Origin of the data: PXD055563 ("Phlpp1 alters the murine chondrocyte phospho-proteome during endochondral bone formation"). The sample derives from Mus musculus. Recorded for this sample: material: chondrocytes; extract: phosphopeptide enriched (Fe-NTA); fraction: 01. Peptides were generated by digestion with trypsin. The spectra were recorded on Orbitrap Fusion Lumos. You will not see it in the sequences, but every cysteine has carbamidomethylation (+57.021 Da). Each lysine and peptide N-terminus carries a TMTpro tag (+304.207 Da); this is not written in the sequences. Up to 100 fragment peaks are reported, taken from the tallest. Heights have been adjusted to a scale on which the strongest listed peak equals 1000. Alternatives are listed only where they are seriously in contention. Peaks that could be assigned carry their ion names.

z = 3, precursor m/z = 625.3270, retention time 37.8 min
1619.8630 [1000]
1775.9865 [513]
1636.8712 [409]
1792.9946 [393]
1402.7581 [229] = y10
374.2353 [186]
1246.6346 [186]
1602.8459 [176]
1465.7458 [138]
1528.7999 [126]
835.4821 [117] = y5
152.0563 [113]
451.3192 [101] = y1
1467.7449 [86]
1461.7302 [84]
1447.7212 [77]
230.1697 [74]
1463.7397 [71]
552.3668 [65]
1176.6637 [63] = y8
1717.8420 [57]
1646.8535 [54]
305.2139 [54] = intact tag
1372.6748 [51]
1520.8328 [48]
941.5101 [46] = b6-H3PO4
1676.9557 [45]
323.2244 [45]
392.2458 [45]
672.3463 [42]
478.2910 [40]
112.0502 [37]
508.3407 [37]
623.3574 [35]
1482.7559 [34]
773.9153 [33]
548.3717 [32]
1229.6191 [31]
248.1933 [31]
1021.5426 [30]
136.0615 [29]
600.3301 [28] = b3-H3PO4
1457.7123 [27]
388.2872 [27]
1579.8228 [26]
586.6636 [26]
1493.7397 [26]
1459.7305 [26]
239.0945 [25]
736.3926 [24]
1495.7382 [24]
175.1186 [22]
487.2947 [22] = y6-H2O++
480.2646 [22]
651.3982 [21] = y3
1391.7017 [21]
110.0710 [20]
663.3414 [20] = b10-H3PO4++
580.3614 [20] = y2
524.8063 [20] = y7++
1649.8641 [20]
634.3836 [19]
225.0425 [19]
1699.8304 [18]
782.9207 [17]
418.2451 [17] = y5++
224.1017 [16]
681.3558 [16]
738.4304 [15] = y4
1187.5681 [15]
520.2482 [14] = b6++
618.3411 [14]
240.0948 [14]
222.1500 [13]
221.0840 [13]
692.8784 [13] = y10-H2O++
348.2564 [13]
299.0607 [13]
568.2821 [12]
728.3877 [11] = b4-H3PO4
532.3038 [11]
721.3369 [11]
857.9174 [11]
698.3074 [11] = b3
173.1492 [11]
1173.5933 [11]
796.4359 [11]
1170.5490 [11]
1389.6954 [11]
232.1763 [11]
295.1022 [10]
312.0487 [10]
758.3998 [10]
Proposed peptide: S[Phospho]PEQGRPSAEK
Match confidence: good, 90%
Modified residues: phosphorylation on S1 | Monoisotopic mass: 1872.9592 Da | Explained intensity: 14% | Bonds covered: 8 of 10 | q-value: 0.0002 | Protein: Protein FAM117B (Fam117b, Q3U3E2) | Species: Mus musculus | Neutral mass: 1872.959 Da | Stretches of unproven order: P2-E3, G5-R6